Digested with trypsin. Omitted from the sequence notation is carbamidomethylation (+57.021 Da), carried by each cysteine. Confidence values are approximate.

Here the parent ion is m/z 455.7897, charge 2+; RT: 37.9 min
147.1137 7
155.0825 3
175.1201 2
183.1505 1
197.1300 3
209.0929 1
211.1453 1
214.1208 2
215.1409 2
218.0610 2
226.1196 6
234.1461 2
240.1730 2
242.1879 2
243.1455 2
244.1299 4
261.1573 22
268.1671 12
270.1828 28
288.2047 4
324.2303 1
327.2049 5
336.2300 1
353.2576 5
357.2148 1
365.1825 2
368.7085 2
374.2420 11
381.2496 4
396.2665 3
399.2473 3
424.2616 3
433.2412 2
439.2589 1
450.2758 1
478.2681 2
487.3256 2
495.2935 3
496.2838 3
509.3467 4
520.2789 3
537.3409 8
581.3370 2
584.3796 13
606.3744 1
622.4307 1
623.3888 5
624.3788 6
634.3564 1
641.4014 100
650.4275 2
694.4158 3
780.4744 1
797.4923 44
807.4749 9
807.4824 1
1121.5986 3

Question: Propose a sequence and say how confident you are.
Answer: LK[Formyl]GPLLNK
Confidence: 0.90
Runners-up: none found

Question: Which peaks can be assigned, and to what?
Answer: y(1) +K 147.1137, y(2) +N 261.1573, y(3) +L 374.2420, y(4) +L 487.3256, y(5) +P 584.3796, y(6) +G 641.4014, y(7) +K[Formyl] 797.4923, y(7)^2+ 399.2473, b(2) +LK[Formyl] 270.1828, b(3) +G 327.2049, b(4) +P 424.2616, b(5) +L 537.3409, b(6) +L 650.4275, y(2)-18 243.1455, y(2)-17 244.1299, y(3)-17 357.2148, y(6)-17 624.3788, a(2) 242.1879, a(5) 509.3467, a(6) 622.4307, int. GP 155.0825, int. PL-28 183.1505, int. PL 211.1453, int. K[Formyl]G 214.1208, int. GPL 268.1671, int. PLL 324.2303, int. GPLL 381.2496

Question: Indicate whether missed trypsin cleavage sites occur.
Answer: Zero missed sites.

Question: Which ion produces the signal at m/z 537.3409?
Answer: m/z 537.3409 is identified as b(5), representing the first 5 residues (LKGPL), charge 1+.